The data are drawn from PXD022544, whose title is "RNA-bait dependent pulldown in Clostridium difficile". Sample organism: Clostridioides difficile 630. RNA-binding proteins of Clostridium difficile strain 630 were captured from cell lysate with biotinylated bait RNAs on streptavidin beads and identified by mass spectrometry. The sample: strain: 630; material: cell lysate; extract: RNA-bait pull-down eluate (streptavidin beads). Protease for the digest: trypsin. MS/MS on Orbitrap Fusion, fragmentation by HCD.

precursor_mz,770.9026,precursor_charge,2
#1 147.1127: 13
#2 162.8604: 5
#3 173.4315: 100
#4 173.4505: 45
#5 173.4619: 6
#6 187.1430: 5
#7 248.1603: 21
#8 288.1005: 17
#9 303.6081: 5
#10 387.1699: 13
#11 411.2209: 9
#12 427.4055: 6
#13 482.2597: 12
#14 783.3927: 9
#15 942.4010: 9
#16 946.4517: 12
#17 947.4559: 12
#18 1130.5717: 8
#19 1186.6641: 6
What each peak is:
147.1127 y1
248.1603 y2
411.2209 y3
482.2597 y4
783.3927 b7
946.4517 b8
947.4559 b8 M+1
1130.5717 b10
Candidates:
- [Delta:H(2)C(2)]-KGEVDEVYIAYTK - likely, 65%
- something else - long shot, 35%